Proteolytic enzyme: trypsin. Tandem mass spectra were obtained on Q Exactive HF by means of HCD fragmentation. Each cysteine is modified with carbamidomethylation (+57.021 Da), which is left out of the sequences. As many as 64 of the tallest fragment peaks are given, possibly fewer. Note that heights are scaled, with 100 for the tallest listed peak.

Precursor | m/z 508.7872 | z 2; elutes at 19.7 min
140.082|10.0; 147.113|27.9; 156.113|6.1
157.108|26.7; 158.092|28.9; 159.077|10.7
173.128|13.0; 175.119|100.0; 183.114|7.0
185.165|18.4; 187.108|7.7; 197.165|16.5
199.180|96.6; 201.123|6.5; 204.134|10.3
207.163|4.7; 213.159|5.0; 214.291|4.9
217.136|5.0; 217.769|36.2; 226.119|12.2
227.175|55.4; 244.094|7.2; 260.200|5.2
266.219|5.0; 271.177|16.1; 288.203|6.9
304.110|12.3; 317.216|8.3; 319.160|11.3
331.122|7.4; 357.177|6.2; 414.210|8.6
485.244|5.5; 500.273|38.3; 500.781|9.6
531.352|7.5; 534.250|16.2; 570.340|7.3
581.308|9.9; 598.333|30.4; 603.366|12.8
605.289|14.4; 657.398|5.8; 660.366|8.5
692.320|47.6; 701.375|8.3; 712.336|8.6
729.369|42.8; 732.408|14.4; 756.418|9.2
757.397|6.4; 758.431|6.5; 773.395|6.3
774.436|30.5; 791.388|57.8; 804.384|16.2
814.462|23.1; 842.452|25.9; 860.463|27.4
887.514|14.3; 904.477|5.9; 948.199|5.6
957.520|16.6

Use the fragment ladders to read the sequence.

Neutral precursor mass: 1015.560 Da, from m/z 508.7872 at charge 2+.

Reading the y ions from the C-terminus, with water plus a proton (19.018) as the start:
y1 175.119: +156.101 = R
y2 288.203: +113.084 = L/I
y 603.366: +315.163 = a gap, not read here
y 732.408: +129.042 = E
y 860.463: +128.055 = Q
End of the y ladder to MH+: 156.10 = R

b series from the N-terminal end, starting value H+ (1.007):
b 414.210: +413.203 = a gap, not read here
b 485.244: +71.034 = A
b 598.333: +113.089 = L/I
b 729.369: +131.036 = M
b 842.452: +113.083 = L/I
Remaining mass between the last b ion and MH+ - H2O: 156.10 = R

Matched peptide: RQEALMLR. Calculated mass: 1015.560 Da. Caveat: nothing in these steps tells L from I.

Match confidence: very high, 99%
Fragment annotation: y1 (175.119), b6 (729.369), p-NH3++ (500.273), b5 (598.333), y1-NH3 (158.092), y7 (860.463), y1-H2O (157.108), b7 (842.452), a7 (814.462), y2-NH3 (271.177), y6 (732.408), y5 (603.366), b5-NH3 (581.308), b3 (414.210), b6-NH3 (712.336), a6 (701.375), a5 (570.340), y2 (288.203), b4 (485.244)